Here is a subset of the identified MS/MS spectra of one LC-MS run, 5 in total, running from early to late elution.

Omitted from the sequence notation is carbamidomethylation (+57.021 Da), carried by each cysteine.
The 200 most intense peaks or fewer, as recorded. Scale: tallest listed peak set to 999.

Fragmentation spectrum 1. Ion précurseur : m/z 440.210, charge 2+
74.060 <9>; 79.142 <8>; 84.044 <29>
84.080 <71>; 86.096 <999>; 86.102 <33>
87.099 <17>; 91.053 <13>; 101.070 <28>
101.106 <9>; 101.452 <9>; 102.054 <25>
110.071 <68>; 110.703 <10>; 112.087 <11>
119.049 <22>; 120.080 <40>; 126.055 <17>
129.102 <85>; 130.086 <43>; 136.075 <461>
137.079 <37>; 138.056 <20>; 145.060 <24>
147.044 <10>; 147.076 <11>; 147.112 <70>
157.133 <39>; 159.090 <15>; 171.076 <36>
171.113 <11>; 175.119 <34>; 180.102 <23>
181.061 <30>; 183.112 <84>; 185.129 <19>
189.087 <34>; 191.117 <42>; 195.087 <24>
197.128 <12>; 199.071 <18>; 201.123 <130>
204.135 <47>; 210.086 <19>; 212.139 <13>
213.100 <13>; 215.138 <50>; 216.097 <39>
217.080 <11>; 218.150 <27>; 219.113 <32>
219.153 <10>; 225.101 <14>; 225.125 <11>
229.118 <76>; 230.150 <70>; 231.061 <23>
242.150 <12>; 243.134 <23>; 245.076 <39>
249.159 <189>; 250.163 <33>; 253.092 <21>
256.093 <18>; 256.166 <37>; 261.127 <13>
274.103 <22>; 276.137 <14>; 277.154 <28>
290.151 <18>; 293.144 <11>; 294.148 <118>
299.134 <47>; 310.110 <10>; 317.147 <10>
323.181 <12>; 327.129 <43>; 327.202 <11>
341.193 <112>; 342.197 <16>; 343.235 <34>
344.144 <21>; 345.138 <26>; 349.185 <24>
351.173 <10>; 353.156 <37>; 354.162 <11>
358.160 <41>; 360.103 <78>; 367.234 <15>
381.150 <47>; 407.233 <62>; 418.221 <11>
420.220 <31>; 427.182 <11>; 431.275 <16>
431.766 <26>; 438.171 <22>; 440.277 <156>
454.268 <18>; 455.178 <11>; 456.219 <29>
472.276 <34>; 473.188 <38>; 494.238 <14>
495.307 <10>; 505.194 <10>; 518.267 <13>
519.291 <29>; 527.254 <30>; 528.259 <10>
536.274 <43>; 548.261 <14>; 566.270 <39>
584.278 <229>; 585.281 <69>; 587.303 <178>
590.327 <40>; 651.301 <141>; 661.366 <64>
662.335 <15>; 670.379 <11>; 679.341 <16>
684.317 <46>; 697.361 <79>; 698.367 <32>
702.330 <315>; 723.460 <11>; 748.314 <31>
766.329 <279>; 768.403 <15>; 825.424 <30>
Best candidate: LDDELM[Oxidation]K (0.99)
Elemental formula: C36H62N8O15S; Calculated mass: 878.4055 Da; Protein: Eukaryotic translation initiation factor 3 subunit C (TGME49_294620, S8GL66); Protein positions: 452-458; Precursor neutral mass: 878.405 Da; Order not fixed by the main ion series: none
Identified fragments:
147.11 → y1
294.15 → y2
407.23 → y3
536.27 → y4
651.30 → y5
766.33 → y6
229.12 → b2
344.14 → b3
473.19 → b4
129.10 → y1-H2O
130.09 → y1-NH3
230.15 → y2-CH4SO
276.14 → y2-H2O
343.24 → y3-CH4SO
472.28 → y4-CH4SO
518.27 → y4-H2O
587.30 → y5-CH4SO
317.15 → y5-H2O++
702.33 → y6-CH4SO
748.31 → y6-H2O
455.18 → b4-H2O
201.12 → a2
358.16 → internal DEL
360.10 → internal DDE
505.19 → internal DELM[Oxidation]
84.04 → imm E-H2O
84.08 → imm K-NH3
86.10 → imm L/I
101.11 → imm K
102.05 → imm E
87.10 → imm L/I isotope
Looks chimeric with: YIESGALGADHGK (3+), giving y2 204.14, b2 277.15, y3 341.19, y4 456.22, y5 527.25, y6 584.28, y7 697.36, y8 768.40, y9 825.42

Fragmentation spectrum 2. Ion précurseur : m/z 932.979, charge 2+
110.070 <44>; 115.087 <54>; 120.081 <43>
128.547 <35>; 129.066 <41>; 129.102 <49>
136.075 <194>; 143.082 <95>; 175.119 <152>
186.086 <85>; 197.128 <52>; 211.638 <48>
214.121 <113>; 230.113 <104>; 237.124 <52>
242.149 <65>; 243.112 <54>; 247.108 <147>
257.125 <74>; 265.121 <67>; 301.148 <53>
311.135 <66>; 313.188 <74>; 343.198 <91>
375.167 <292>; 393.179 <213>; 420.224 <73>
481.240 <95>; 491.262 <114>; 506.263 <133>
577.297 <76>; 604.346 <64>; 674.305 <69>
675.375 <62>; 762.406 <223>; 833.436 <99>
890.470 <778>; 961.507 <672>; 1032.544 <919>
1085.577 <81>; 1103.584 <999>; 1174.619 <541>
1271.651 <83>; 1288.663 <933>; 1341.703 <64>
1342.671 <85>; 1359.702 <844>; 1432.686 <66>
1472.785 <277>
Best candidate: YTQLANAAAAGASALASASR (0.99)
Elemental formula: C78H129N25O28; Calculated mass: 1863.9439 Da; Protein: Uncharacterized protein (TGME49_254300, S8FDG7); Protein positions: 967-986; Precursor neutral mass: 1863.943 Da; Order not fixed by the main ion series: Y1-T2, G11-A12, S17-S19
Identified fragments:
175.12 → y1
420.22 → y4
491.26 → y5
604.35 → y6
675.38 → y7
762.41 → y8
890.47 → y10
961.51 → y11
1032.54 → y12
1103.58 → y13
1174.62 → y14
1288.66 → y15
1359.70 → y16
1472.79 → y17
265.12 → b2
393.18 → b3
506.26 → b4
577.30 → b5
1085.58 → y13-H2O
1271.65 → y15-NH3
1341.70 → y16-H2O
1342.67 → y16-NH3
247.11 → b2-H2O
375.17 → b3-H2O
237.12 → a2
115.09 → internal AA-CO
129.07 → internal AG
143.08 → internal AA
186.09 → internal AN
214.12 → internal AAA
230.11 → internal TQ
242.15 → internal QL
257.13 → internal ANA
313.19 → internal QLA
343.20 → internal TQL
136.08 → imm Y

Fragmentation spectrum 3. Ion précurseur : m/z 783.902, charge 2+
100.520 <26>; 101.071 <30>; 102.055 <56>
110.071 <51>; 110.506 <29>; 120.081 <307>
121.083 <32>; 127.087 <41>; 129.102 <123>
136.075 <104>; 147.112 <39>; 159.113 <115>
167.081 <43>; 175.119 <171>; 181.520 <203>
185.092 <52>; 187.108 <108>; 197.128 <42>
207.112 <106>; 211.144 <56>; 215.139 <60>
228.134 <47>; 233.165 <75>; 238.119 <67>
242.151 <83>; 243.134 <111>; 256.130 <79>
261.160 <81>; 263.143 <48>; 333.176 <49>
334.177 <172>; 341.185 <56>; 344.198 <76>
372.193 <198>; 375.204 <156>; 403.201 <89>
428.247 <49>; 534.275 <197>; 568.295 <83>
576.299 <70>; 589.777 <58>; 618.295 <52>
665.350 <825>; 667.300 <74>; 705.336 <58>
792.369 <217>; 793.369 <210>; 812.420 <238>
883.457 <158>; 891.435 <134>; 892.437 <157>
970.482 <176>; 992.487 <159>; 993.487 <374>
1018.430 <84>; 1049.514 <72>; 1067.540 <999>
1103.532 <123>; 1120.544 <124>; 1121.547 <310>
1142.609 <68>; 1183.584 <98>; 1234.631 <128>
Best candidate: SVFLQTVSELCQR (0.99)
Elemental formula: C67H111N19O22S; Calculated mass: 1565.7872 Da; Protein: RAP domain-containing protein (TGME49_214750, S8G4E7); Protein positions: 669-681; Precursor neutral mass: 1565.789 Da; Order not fixed by the main ion series: S1-V2, L10-Q12
Identified fragments:
175.12 → y1
576.30 → y4
705.34 → y5
792.37 → y6
891.44 → y7
992.49 → y8
1120.54 → y9
187.11 → b2
334.18 → b3
159.11 → a2
101.07 → imm Q
102.06 → imm E
120.08 → imm F
121.08 → imm F isotope
793.37 → y6 isotope

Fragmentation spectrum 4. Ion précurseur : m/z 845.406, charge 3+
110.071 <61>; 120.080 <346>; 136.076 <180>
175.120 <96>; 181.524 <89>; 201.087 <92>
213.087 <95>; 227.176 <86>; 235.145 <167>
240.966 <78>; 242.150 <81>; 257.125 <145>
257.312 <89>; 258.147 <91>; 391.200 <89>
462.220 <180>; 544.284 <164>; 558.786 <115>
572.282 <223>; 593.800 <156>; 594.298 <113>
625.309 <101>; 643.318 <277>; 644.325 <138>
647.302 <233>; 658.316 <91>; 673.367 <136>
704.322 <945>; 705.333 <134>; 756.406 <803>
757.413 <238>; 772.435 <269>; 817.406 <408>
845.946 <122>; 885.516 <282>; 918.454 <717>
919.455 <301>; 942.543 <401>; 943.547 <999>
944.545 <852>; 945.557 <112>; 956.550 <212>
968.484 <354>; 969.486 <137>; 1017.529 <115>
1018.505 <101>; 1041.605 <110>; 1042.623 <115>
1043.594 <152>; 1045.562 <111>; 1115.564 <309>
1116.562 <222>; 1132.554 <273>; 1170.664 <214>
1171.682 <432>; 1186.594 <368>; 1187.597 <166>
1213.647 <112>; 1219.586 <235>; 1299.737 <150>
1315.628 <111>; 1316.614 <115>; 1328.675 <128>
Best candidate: TGLHYALPDFAESDVTLGGQGEEK (0.99)
Elemental formula: C111H168N28O40; Calculated mass: 2533.1973 Da; Protein: Uncharacterized protein (TGME49_254300, S8FDG7); Protein positions: 658-681; Precursor neutral mass: 2533.196 Da; Order not fixed by the main ion series: T1-Y5, P8-D9, G19-Q20, G21-K24
Identified fragments:
462.22 → y4
647.30 → y6
704.32 → y7
817.41 → y8
918.45 → y9
1017.53 → y10
1132.55 → y11
1219.59 → y12
572.28 → b5
643.32 → b6
756.41 → b7
968.48 → b9
1115.56 → b10
1186.59 → b11
593.80 → b11++
1315.63 → b12
658.32 → b12++
258.15 → y2-H2O
625.31 → b6-H2O
201.09 → internal AE
213.09 → internal PD
110.07 → imm H
120.08 → imm F
136.08 → imm Y
594.30 → b11++ isotope
644.33 → b6 isotope
757.41 → b7 isotope
919.46 → y9 isotope
969.49 → b9 isotope
1116.56 → b10 isotope
1187.60 → b11 isotope

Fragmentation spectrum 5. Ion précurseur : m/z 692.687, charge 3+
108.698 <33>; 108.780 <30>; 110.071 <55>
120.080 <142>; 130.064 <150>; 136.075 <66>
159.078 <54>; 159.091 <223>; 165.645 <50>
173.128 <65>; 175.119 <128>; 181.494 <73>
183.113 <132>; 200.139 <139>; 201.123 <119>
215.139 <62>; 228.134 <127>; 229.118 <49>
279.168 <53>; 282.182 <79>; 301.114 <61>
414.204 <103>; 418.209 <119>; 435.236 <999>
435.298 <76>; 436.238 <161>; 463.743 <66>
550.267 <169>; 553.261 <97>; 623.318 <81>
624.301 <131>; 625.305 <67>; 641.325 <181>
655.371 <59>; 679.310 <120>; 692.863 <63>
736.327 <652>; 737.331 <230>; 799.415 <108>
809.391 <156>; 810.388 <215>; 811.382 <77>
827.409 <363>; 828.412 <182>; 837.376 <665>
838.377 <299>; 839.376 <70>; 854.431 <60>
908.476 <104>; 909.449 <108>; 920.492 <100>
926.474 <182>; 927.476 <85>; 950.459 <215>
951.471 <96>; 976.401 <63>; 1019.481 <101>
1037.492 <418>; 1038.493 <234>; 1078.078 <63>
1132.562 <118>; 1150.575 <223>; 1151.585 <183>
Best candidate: QVLNDAWVLSLTGEDPYR (0.99)
Elemental formula: C93H142N24O30; Calculated mass: 2075.0324 Da; Protein: Corepressor complex CRC230 (CRC230, S8EVD3); Protein positions: 1008-1025; Precursor neutral mass: 2075.039 Da; Order not fixed by the main ion series: Q1-V2, L3-A6, P16-Y17
Identified fragments:
175.12 → y1
435.24 → y3
550.27 → y4
679.31 → y5
736.33 → y6
837.38 → y7
950.46 → y8
1037.49 → y9
1150.58 → y10
228.13 → b2
641.33 → b6
827.41 → b7
926.47 → b8
418.21 → y3-NH3
1019.48 → y9-H2O
1132.56 → y10-H2O
553.26 → b5-NH3
623.32 → b6-H2O
624.30 → b6-NH3
809.39 → b7-H2O
909.45 → b8-NH3
200.14 → a2
799.42 → a7
159.08 → internal TG
173.13 → internal LS-CO
183.11 → internal LS-H2O
201.12 → internal LS
215.14 → internal LT
301.11 → internal NDA
136.08 → imm Y
159.09 → imm W
436.24 → y3 isotope
625.31 → b6-NH3 isotope
737.33 → y6 isotope
828.41 → b7 isotope
838.38 → y7 isotope
839.38 → y7 2nd isotope
927.48 → b8 isotope
951.47 → y8 isotope
1038.49 → y9 isotope
1151.59 → y10 isotope

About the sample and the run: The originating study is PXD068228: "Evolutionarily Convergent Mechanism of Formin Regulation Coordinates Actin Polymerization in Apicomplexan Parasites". Sample species: Toxoplasma gondii ME49. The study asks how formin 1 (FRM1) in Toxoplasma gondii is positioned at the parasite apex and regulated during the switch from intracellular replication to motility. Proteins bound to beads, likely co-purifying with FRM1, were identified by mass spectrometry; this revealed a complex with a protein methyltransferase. Sample details: strain: ME49; extract: in-gel tryptic digest. Cleavage enzyme: trypsin. What were the spectra measured on? Orbitrap Eclipse.